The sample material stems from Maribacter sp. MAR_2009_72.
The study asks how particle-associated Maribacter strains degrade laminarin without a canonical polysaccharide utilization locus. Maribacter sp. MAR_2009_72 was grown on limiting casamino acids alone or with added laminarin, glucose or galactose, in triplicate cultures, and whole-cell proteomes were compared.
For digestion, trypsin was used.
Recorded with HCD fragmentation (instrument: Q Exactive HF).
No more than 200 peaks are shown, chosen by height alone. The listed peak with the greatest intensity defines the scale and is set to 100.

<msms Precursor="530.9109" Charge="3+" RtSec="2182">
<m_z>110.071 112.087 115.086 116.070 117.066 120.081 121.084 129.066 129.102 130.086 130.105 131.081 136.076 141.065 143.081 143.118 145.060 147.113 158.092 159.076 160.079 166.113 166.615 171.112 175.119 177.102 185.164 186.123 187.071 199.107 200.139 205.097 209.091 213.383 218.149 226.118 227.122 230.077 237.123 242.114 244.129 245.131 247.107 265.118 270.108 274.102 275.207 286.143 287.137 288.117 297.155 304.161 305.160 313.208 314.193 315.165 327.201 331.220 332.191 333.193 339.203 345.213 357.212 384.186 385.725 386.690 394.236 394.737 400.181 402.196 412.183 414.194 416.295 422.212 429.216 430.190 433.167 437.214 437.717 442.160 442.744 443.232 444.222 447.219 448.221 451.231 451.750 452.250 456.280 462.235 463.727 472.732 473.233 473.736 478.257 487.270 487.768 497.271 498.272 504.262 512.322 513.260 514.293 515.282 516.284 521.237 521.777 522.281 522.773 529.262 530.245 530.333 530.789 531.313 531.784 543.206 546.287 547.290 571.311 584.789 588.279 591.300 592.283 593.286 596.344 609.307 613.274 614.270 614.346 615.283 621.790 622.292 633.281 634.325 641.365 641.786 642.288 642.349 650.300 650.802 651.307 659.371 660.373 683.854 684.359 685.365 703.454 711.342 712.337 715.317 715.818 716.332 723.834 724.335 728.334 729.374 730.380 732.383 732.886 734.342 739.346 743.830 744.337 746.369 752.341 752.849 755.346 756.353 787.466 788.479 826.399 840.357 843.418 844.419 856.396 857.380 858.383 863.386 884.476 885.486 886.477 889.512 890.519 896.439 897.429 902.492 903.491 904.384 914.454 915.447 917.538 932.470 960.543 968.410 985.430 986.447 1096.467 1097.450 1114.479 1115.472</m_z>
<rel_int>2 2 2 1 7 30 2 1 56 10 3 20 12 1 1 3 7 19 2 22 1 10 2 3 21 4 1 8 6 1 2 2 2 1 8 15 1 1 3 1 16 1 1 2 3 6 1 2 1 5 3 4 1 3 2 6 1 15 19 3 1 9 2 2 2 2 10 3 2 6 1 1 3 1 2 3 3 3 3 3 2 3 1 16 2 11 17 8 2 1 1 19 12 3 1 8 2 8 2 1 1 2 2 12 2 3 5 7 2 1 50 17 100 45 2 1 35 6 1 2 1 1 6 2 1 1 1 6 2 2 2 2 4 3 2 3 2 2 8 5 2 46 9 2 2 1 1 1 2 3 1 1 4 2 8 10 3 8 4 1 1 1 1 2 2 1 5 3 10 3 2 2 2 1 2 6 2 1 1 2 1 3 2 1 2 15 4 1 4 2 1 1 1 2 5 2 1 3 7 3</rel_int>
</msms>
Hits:
#1 SGFGKEQENYFER	high, 99%
Mass error: -0.1 ppm
Intensity explained: 18%
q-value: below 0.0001
Measured neutral mass: 1589.711 Da
Residues the ladder does not order: N9-Y10
Identified fragments:
ion	m/z
Imm-R-17	112.09
a2	117.07
Imm-F	120.08
Imm-F isotope	121.08
Imm-Y	136.08
b2	145.06
y1-17	158.09
y1	175.12
y3(2+)	226.12
y2-17	287.14
int. GKE-18	297.16
y2	304.16
int. GKE	315.17
int. FGK	333.19
y3	451.23
int. FGKE	462.24
b6-18	588.28
y9-17(2+)	613.27
y9(2+)	621.79
y9(2+) isotope	622.29
y10-17(2+)	641.79
y10-17(2+) isotope	642.29
y10(2+)	650.30
y10(2+) isotope	650.80
y10(2+) 2nd isotope	651.31
y11-17(2+)	715.32
y11-17(2+) isotope	715.82
b7-18	716.33
y11(2+)	723.83
y11(2+) isotope	724.34
y5	728.33
b7	734.34
y12-17(2+)	743.83
y12-17(2+) isotope	744.34
y12(2+)	752.34
y12(2+) isotope	752.85
y6-17	840.36
y6	857.38
y6 isotope	858.38
b8	863.39
y7-17	968.41
y7	985.43
y8-18	1096.47
y8-17	1097.45
y8	1114.48